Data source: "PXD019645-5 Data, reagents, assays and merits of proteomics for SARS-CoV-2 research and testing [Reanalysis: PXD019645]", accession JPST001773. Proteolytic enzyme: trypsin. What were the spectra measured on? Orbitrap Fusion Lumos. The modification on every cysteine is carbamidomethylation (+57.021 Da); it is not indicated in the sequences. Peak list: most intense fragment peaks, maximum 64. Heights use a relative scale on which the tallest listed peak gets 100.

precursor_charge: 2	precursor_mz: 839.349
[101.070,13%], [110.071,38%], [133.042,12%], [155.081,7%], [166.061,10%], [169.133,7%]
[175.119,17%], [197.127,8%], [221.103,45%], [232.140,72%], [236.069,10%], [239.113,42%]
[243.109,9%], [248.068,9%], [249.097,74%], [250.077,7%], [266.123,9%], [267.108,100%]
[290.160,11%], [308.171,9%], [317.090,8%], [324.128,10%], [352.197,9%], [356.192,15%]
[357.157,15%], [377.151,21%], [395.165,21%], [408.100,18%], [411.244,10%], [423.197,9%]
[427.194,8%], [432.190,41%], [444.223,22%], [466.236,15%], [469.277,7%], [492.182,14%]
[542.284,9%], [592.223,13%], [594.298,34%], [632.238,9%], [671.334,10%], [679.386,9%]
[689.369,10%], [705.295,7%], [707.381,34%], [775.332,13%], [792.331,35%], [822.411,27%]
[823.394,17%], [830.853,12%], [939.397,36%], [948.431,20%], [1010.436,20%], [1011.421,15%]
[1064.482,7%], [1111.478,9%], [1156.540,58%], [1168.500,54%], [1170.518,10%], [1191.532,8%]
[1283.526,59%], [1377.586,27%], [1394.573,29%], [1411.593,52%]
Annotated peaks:
  101.070 imm(Q)
  110.071 imm(H)
  133.042 imm(C(cam))
  175.119 y1
  232.140 y2
  239.113 a2
  248.068 int. SC
  249.097 b2-H2O
  266.123 int. HQ
  267.108 b2
  377.151 b3-H2O
  395.165 b3
  427.194 y4-NH3
  444.223 y4
  492.182 b4-H2O
  705.295 y6
  792.331 y7
  939.397 y8
  1010.436 y9
  1111.478 y10
  1168.500 y11
  1283.526 y12
  1394.573 y13-NH3
  1411.593 y13
Peptide call: EHQDGTAFSCTPDGR (high)
Mods: only the fixed ones
Formula: C67H100N22O27S
Share of listed intensity explained: 55%
Bonds covered: 11 of 14
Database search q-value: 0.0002
Observed mass: 1676.683 Da